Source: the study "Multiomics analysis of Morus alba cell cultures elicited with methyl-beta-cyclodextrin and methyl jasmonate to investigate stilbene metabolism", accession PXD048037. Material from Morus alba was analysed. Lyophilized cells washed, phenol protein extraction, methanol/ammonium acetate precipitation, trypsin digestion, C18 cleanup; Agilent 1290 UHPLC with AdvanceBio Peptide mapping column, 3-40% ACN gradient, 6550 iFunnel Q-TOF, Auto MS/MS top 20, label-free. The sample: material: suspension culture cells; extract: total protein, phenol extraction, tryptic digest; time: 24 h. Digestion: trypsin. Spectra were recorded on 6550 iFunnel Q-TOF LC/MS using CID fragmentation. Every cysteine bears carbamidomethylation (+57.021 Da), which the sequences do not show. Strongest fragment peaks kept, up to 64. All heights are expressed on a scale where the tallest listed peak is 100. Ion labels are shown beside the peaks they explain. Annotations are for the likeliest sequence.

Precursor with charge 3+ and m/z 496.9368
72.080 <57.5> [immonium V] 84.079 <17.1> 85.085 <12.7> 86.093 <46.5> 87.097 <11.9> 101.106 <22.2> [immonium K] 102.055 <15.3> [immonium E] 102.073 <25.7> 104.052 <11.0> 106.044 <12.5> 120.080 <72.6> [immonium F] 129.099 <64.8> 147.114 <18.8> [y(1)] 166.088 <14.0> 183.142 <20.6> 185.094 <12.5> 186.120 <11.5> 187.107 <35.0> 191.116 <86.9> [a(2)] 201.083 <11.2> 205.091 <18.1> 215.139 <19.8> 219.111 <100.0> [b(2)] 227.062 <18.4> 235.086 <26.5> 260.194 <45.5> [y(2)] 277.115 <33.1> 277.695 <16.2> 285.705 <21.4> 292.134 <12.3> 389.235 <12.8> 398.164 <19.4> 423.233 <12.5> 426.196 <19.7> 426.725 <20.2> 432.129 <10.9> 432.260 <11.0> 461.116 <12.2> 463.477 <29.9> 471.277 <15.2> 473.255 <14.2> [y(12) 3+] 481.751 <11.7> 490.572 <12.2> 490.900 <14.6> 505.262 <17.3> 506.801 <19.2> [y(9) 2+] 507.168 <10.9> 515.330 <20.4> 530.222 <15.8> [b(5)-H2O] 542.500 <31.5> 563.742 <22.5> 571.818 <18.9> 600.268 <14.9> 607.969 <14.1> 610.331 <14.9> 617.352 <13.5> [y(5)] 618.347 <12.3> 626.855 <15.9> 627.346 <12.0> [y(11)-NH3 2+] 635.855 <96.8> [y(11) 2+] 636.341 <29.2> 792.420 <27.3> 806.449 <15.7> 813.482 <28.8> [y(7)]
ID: AFEEAKPVIEDLK, secure, 98%
Mods: none
Chemical formula: C68H109N15O22
Monoisotopic mass: 1487.7872 Da
Share of listed intensity explained: 40%
Cleavages seen: 7 of 12
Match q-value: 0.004
Observed mass: 1487.789 Da
Peptide ends: one end was not made by the enzyme
Order not fixed by the main ion series: A5-K6, P7-V8, I9-D11